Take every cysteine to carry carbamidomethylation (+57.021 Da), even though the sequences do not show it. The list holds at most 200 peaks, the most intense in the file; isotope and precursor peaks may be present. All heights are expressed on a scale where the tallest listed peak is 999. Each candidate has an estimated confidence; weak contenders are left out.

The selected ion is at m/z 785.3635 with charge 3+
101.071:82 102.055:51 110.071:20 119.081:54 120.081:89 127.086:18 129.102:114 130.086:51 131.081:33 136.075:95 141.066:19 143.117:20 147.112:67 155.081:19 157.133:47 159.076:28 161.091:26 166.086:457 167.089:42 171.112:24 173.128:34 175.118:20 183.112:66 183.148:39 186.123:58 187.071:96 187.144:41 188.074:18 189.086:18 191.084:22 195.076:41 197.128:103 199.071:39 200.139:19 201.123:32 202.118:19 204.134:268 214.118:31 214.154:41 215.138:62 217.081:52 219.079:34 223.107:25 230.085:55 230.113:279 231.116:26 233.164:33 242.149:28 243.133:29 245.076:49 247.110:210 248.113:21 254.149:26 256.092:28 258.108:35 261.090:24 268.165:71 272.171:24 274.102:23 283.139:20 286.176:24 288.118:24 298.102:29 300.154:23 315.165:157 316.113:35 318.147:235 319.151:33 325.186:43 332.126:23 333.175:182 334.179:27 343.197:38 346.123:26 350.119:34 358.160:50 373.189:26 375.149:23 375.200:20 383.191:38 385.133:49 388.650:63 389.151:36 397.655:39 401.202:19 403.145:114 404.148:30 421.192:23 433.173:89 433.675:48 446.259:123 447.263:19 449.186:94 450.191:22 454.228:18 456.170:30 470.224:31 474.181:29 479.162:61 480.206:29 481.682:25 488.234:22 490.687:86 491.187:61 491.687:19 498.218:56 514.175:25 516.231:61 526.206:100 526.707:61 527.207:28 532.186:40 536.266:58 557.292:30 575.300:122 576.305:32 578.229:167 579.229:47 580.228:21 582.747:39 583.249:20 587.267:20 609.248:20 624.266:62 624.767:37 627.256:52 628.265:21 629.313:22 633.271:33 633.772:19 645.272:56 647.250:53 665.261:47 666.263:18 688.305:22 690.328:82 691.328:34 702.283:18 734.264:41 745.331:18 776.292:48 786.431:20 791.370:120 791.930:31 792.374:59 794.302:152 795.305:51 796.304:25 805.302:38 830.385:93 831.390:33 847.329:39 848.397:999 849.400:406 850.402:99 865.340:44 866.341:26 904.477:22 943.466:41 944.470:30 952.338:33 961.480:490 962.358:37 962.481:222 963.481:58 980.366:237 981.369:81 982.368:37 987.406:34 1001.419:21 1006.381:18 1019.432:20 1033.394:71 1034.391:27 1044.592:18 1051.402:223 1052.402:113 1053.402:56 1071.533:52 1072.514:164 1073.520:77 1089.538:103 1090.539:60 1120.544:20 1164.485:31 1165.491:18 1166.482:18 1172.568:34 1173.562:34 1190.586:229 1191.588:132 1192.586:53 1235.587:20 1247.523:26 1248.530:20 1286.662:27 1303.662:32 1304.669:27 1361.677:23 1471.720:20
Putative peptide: VM[+15.9949]AMESEADALTQIGTDELEGK
Confidence: 99%
Elemental formula: C96H160N24O40S2
Theoretical neutral mass: 2353.0665 Da
Error: +0.9 ppm
Matched intensity: 75%
Backbone bonds with an ion: 20 of 21
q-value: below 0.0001
Stretches of unproven order: V1-M2
Assignments:
848.40 → y8
961.48 → y9
849.40 → y8 isotope
230.11 → internal TQ
204.13 → y2
980.37 → b9
318.15 → b3
1190.59 → y11
1051.40 → b10
962.48 → y9 isotope
247.11 → b2
333.18 → y3
578.23 → b5
1072.51 → y10-NH3
315.17 → y3-H2O
794.30 → b7
1191.59 → y11 isotope
446.26 → y4
575.30 → y5
791.37 → y7
129.10 → y1-H2O
403.15 → internal SEAD
1052.40 → b10 isotope
197.13 → internal LT-H2O
1089.54 → y10
850.40 → y8 2nd isotope
187.07 → internal AD
449.19 → b4
830.39 → y8-H2O
101.07 → Q immonium
690.33 → y6
981.37 → b9 isotope
1073.52 → y10-NH3 isotope
268.17 → internal ALT-H2O
1033.39 → b10-H2O
147.11 → y1
183.11 → b2-CH4SO
215.14 → internal LT
479.16 → internal M[+15.9949]AME
1090.54 → y10 isotope
792.37 → y7 isotope
186.12 → y2-H2O
963.48 → y9 2nd isotope
536.27 → y10-H2O++
1053.40 → b10 2nd isotope
647.25 → b6-H2O
1192.59 → y11 2nd isotope
217.08 → internal ES
1071.53 → y10-H2O
102.06 → E immonium
795.31 → b7 isotope
130.09 → y1-NH3
358.16 → internal DEL
245.08 → internal DE
776.29 → b7-H2O
579.23 → b5 isotope
665.26 → b6
865.34 → b8
325.19 → internal LTQ-H2O
187.14 → internal LT-CO
214.15 → internal QI-CO
943.47 → y9-H2O
847.33 → b8-H2O
199.07 → internal ES-H2O
343.20 → internal LTQ
982.37 → b9 2nd isotope
962.36 → b9-H2O
316.11 → internal EAD
258.11 → internal ADA
1173.56 → y11-NH3
691.33 → y6 isotope
219.08 → internal M[+15.9949]A
350.12 → internal M[+15.9949]AM
1172.57 → y11-H2O
987.41 → b10-CH4SO
131.08 → internal GT-CO
319.15 → b3 isotope
831.39 → y8-H2O isotope
576.31 → y5 isotope
1303.66 → y12
1164.49 → b11
944.47 → y9-H2O isotope
404.15 → internal SEAD isotope
557.29 → y5-H2O
298.10 → internal EAD-H2O
243.13 → internal EL
256.09 → internal GTD-H2O
242.15 → internal QI
159.08 → internal GT
334.18 → y3 isotope
1304.67 → y12 isotope
1034.39 → b10-H2O isotope
346.12 → internal ESE
866.34 → b8 isotope
231.12 → internal TQ isotope
254.15 → b3-CH4SO
1247.52 → b12-H2O
796.30 → b7 2nd isotope
288.12 → internal SEA
261.09 → internal ME
286.18 → internal ALT
171.11 → internal IG
421.19 → a4
300.15 → internal DAL
332.13 → internal AME
274.10 → internal GTD
191.08 → internal M[+15.9949]A-CO
450.19 → b4 isotope
248.11 → b2 isotope
580.23 → b5 2nd isotope
1471.72 → y14-H2O
1248.53 → b12-H2O isotope
143.12 → internal IG-CO
401.20 → internal DALT
202.12 → internal TQ-CO
141.07 → internal GT-H2O
447.26 → y4 isotope
188.07 → internal AD isotope
189.09 → internal ES-CO
666.26 → b6 isotope
1165.49 → b11 isotope

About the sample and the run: Conditions of this sample: organism: Arabidopsis thaliana; strain: Col-0; material: purified chloroplasts from rosette leaves; time: about 9 weeks after sowing; medium: potting mix, short day (10 h light); extract: PreOmics iST lysis, S-trap tryptic digest. Protein digestion was performed with trypsin. The fragmentation method was HCD, and the measurements were made on Q Exactive HF.